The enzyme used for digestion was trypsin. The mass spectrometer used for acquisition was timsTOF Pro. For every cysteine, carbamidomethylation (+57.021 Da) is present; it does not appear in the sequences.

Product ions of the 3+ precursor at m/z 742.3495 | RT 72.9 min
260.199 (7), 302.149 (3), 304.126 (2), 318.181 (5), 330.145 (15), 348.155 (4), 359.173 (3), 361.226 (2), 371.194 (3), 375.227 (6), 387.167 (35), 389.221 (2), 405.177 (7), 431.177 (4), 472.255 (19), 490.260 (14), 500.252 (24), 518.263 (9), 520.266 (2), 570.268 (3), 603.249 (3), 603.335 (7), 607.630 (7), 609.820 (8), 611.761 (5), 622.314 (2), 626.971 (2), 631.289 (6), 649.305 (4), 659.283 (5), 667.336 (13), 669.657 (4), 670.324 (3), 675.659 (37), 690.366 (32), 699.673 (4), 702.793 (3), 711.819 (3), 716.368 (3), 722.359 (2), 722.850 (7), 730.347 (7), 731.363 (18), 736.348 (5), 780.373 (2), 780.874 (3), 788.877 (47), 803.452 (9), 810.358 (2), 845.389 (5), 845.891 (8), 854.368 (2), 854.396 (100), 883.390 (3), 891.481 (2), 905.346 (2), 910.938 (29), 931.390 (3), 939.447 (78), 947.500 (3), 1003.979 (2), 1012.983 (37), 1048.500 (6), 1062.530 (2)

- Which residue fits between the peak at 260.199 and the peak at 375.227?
  Spacing 115.028 -> aspartate (D), residue mass 115.027.

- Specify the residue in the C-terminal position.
  K, that is, lysine.

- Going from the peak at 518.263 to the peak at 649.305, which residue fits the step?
  The separation is 131.042, consistent with methionine (M) at residue mass 131.040.

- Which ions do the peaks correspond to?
  y2 +LK 260.199
y3 +D 375.227
y5 +LD 603.335
y6 +S 690.366
y7 +I 803.452
y9 +GS 947.500
y10 +D 1062.530
y11++ +R 609.820
y12++ +D 667.336
y13++ +Q 731.363
y14++ +D 788.877
y15++ +M 854.396
y16++ +L 910.938
y17++ +G 939.447
y18++ +F 1012.983
y18+++ 675.659
y19++ +A 1048.500
b3 +EAF 348.155
b4 +G 405.177
b5 +L 518.263
b6 +M 649.305
y13-H2O++ 722.359
y13-NH3++ 722.850
y14-NH3++ 780.373
y15-H2O++ 845.389
y15-NH3++ 845.891
y18-H2O++ 1003.979
b3-H2O 330.145
b4-H2O 387.167
b5-H2O 500.252
b6-H2O 631.289
b12-H2O++ 659.283
b13-H2O++ 702.793
precursor-H2O+++ 736.348
internal-FGL 318.181
internal-AFGL 389.221
internal-SLDD 431.177
y14-NH3++ M+1 780.874

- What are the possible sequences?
  * EAFGLMDQDRDGSISLDDLK	very strong